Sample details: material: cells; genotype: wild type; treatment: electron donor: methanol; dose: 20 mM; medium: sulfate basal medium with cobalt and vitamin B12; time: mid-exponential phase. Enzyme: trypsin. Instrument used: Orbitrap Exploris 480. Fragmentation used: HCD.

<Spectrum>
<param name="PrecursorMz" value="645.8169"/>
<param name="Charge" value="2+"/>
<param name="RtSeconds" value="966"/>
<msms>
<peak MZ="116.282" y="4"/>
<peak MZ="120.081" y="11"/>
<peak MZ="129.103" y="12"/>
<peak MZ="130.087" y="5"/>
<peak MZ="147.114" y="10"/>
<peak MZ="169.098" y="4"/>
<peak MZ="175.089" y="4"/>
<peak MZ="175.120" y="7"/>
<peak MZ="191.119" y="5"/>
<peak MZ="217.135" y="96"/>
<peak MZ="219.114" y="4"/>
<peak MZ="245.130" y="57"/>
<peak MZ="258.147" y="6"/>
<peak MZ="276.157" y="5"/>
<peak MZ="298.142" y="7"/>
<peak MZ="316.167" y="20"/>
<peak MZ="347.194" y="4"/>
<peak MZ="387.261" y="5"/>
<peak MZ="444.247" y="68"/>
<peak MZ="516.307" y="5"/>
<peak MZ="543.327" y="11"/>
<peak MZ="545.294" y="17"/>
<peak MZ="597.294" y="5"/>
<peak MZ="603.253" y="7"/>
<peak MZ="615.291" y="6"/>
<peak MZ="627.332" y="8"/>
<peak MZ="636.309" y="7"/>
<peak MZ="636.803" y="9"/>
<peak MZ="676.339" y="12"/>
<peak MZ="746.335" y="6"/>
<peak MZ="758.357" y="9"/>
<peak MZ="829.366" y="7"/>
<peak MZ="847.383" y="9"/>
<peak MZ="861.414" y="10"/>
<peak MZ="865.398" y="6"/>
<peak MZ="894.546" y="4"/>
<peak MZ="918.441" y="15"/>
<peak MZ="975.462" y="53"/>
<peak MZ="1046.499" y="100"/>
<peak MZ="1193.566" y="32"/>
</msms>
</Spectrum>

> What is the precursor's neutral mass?
Neutral mass = 2 × (m/z − 1.00728) = 1289.619 Da.

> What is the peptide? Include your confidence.
#1 PFAGGGQMTPAEK: near certain

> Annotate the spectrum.
147.11 (y1) | 276.16 (y2) | 347.19 (y3) | 444.25 (y4) | 545.29 (y5) | 676.34 (y6) | 861.41 (y8) | 918.44 (y9) | 975.46 (y10) | 1046.50 (y11) | 1193.57 (y12) | 597.29 (y12^2) | 245.13 (b2) | 316.17 (b3) | 615.29 (b7) | 746.34 (b8) | 847.38 (b9) | 129.10 (y1-18) | 130.09 (y1-17) | 258.15 (y2-18) | 829.37 (b9-18) | 217.14 (a2) | 636.80 (precursor-18^2) | 169.10 (internal PA) | 191.12 (internal FA-28) | 219.11 (internal FA) | 298.14 (internal PAE) | 120.08 (imm. F)

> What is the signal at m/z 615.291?
Ion b7 is the peak at m/z 615.291: the first 7 residues (PFAGGGQ), charge 1+.

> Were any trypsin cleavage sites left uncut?
No.